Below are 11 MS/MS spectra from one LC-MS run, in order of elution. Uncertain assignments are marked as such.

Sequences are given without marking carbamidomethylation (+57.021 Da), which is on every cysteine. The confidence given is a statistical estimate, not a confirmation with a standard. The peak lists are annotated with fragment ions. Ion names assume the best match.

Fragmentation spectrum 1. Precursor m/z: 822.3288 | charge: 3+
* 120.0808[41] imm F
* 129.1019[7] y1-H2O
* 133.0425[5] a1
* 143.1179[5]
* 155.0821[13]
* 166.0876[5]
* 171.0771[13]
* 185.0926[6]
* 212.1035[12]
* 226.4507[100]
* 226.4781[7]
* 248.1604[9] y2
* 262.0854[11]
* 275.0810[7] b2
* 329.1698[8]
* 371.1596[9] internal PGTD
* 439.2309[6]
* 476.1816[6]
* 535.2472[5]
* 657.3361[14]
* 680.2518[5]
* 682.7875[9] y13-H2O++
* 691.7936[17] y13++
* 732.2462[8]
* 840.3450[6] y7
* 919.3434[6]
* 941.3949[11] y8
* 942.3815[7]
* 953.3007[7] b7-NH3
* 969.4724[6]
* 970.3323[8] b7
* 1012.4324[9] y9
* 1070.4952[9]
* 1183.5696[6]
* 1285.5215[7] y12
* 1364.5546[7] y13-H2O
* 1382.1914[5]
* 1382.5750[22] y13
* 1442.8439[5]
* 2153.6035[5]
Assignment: CNLCDCFLPGTDATTCDSETK [90%]
Elemental formula: C97H153N27O40S4
Bonds covered: 8 of 20
Species: Homo sapiens

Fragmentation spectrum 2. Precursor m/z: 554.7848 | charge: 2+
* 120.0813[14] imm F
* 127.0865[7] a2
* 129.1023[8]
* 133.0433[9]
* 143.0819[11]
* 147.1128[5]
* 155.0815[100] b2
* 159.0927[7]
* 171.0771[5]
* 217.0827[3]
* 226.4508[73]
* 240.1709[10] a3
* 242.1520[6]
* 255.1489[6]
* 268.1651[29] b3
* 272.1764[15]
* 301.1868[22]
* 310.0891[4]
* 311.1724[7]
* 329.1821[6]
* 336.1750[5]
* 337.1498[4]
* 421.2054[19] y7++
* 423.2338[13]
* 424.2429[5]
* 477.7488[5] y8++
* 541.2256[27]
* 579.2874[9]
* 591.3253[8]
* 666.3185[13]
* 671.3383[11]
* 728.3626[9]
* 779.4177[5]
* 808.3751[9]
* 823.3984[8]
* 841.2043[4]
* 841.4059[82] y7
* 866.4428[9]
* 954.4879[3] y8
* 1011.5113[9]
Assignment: GPLPNHFNGR [60%]

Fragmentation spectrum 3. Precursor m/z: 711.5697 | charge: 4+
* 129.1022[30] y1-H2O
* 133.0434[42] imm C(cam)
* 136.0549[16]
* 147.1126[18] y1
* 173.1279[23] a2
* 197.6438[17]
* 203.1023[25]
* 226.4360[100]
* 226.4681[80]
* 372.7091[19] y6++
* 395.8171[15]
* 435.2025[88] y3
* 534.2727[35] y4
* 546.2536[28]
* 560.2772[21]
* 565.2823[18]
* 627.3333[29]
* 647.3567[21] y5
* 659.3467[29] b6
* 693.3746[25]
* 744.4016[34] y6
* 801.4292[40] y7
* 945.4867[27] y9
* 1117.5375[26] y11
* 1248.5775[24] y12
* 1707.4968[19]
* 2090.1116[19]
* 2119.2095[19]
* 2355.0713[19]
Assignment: VTDVMICAGASGVSSCMGDSGGPLVCQK [90%]
Elemental formula: C113H191N33O42S5
Bonds covered: 10 of 27
Species: Bos taurus

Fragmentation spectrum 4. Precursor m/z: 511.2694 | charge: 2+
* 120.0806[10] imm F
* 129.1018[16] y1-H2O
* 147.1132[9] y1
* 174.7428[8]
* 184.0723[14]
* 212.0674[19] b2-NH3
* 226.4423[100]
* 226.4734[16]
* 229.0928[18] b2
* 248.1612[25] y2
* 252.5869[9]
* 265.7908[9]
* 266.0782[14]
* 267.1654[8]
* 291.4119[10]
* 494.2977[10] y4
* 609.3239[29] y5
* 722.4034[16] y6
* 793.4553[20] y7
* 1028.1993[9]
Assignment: NNALDFVTK [99%]
Elemental formula: C45H72N12O15
Bonds covered: 6 of 8
Species: Homo sapiens

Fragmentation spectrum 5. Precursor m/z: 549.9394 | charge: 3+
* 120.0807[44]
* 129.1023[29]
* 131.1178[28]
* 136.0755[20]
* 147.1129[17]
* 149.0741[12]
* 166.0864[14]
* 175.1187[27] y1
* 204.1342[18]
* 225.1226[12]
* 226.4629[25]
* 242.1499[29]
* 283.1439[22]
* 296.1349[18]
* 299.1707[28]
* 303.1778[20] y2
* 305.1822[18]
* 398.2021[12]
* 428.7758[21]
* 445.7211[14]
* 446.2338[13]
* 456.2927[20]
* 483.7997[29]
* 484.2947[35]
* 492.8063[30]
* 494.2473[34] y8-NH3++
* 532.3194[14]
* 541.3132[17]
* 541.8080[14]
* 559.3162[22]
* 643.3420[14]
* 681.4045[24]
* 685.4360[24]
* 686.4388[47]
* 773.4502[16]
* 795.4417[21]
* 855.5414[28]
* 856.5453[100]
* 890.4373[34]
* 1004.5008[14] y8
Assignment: MQAAEISLEEKDQR [60%]

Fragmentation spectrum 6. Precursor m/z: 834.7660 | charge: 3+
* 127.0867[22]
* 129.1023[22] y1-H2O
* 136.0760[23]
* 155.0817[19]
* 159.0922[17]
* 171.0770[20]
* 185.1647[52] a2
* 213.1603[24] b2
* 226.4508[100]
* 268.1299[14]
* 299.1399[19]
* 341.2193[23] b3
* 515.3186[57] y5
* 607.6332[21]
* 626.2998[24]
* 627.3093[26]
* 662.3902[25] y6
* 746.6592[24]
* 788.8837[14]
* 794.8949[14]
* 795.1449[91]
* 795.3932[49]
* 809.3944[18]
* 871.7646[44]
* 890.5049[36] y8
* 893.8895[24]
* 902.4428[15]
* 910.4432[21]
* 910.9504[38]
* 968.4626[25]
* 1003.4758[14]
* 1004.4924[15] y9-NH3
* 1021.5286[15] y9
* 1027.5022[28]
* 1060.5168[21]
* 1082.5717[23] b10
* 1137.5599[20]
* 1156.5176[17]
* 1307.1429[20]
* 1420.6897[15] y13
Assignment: VIQAGQKIDEPTSNMDIFPTVAK [90%]
Elemental formula: C110H180N28O36S
Bonds covered: 7 of 22
Species: Homo sapiens

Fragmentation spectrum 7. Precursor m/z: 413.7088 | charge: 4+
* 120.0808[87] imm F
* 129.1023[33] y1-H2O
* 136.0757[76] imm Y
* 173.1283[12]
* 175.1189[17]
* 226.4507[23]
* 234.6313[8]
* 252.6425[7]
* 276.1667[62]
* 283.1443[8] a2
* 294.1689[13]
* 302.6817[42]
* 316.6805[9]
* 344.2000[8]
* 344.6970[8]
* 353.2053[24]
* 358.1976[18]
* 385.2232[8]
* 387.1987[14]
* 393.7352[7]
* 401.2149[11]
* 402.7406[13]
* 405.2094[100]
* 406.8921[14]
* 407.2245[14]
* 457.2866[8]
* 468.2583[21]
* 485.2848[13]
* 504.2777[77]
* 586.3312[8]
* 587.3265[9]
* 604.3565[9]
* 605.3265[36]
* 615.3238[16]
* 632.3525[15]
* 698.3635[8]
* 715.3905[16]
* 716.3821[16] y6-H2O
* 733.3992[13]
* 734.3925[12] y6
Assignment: YFGKGTYTDCAIKK [60%]
Probably co-isolated: KRAEFTVETR/3 at m/z 412.89, with y1 at 175.1189 | y2 at 276.1667 | y3 at 405.2094 | b4 at 485.2848 | y4 at 504.2777 | y5 at 605.3265 | b5 at 632.3525 | b6 at 733.3992

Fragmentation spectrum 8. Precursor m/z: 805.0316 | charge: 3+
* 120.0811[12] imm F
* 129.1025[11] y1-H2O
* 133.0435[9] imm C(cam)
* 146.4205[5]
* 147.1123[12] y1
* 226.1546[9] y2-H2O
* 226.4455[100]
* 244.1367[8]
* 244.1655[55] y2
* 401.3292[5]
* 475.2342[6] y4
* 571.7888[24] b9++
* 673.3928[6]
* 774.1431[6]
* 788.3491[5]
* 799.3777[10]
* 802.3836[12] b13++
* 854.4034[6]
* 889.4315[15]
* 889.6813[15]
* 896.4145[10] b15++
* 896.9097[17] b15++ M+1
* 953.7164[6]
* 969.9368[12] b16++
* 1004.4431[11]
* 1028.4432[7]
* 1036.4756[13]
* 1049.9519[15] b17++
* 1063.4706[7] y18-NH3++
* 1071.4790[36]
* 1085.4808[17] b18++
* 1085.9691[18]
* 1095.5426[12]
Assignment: NRIENRFPDEATCMGFCAPK [90%]
Elemental formula: C101H157N31O32S3
Bonds covered: 7 of 19
Species: Homo sapiens

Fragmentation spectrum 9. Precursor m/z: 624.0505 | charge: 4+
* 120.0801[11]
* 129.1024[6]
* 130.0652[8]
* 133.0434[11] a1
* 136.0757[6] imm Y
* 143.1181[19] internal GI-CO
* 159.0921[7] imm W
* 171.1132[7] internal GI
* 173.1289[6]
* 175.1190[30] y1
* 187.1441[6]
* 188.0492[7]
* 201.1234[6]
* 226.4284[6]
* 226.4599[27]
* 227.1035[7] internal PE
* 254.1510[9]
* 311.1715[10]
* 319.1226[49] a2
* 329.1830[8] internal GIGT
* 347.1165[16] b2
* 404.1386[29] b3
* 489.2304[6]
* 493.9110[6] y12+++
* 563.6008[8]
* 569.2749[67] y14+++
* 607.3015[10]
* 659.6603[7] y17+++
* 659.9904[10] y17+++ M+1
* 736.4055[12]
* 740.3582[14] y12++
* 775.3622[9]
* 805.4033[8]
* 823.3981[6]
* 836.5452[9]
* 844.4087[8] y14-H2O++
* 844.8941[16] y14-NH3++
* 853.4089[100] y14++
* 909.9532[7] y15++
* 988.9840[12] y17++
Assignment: CWGIGTIPEACPVRGSEEYRR [90%]
Elemental formula: C106H165N33O33S2
Bonds covered: 7 of 20
Species: Homo sapiens

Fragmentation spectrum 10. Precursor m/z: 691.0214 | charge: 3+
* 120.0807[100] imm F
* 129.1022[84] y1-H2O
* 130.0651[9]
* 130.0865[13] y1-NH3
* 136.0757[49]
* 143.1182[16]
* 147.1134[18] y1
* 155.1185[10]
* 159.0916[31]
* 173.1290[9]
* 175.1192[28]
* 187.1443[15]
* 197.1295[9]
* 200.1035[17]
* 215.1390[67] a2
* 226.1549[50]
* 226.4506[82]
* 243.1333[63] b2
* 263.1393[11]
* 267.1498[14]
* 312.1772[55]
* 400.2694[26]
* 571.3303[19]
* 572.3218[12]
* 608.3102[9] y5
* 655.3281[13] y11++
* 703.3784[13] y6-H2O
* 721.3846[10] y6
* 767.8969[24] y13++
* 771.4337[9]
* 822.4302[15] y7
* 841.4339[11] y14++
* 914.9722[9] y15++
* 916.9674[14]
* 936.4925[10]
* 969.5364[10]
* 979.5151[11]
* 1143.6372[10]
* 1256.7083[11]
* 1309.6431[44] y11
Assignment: LEFFPKPNEFTLENFAK [99%]
Elemental formula: C100H143N21O27
Bonds covered: 8 of 16
Species: Homo sapiens

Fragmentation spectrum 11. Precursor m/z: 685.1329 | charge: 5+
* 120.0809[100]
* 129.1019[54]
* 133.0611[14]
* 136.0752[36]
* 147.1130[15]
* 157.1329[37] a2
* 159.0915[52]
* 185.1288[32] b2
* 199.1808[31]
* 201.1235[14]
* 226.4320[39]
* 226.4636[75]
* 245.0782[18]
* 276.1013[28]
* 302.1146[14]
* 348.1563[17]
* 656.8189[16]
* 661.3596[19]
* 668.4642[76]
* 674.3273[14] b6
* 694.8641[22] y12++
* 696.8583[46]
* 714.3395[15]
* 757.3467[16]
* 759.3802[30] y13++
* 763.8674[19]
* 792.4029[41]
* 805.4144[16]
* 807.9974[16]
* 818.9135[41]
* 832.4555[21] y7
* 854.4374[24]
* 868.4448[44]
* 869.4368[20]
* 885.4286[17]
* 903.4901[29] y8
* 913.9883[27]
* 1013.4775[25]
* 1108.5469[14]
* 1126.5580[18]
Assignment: ALETQMEEMKTQLEELEDELQATEDAKLR [60%]

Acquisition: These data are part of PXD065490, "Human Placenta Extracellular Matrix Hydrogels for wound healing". The sample was obtained from Homo sapiens. The sample: material: decellularized placental extracellular matrix. The enzyme used for digestion was trypsin. Measured on Orbitrap Exploris 480.